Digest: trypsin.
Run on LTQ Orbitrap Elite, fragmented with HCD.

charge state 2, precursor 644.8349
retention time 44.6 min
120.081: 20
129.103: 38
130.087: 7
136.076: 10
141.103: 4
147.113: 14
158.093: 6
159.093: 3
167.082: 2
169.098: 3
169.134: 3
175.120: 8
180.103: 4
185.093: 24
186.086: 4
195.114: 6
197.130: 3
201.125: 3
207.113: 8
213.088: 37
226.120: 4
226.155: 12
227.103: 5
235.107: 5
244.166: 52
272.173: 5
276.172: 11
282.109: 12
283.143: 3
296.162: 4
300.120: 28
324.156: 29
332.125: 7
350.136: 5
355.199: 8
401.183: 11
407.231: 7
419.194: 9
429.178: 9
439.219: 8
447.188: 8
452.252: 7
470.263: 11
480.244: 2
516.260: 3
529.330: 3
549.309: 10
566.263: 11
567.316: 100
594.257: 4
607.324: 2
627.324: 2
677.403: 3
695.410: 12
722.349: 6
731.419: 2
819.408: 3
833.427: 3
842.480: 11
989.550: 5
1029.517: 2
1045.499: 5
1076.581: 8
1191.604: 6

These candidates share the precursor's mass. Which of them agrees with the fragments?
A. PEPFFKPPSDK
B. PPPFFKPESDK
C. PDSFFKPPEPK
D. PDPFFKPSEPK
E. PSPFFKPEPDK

C fits best. For the b and y ions, the match counts are 4 for A, 3 for B, 16 for C, 6 for D and 3 for E.

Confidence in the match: 99%
Labelled peaks:
| m/z | ion |
|---|---|
| 567.316 | y(5) |
| 244.166 | y(2) |
| 129.103 | y(1)-H2O |
| 213.088 | b(2) |
| 324.156 | PPE internal |
| 300.120 | b(3) |
| 185.093 | a(2) |
| 120.081 | imm. F |
| 147.113 | y(1) |
| 226.155 | y(2)-H2O |
| 695.410 | y(6) |
| 282.109 | b(3)-H2O |
| 842.480 | y(7) |
| 566.263 | a(5) |
| 470.263 | y(4) |
| 276.172 | FK internal |
| 549.309 | y(5)-H2O |
| 419.194 | a(4) |
| 429.178 | b(4)-H2O |
| 447.188 | b(4) |
| 355.199 | y(3)-H2O |
| 207.113 | SF-CO internal |
| 1076.581 | y(9) |
| 332.125 | DSF-H2O internal |
| 452.252 | y(4)-H2O |
| 130.087 | y(1)-NH3 |
| 722.349 | b(6) |
| 1191.604 | y(10) |
| 195.114 | PP internal |
| 235.107 | SF internal |
| 350.136 | DSF internal |
| 989.550 | y(8) |
| 1045.499 | b(9) |
| 227.103 | PE internal |
| 594.257 | b(5) |
| 819.408 | b(7) |
| 677.403 | y(6)-H2O |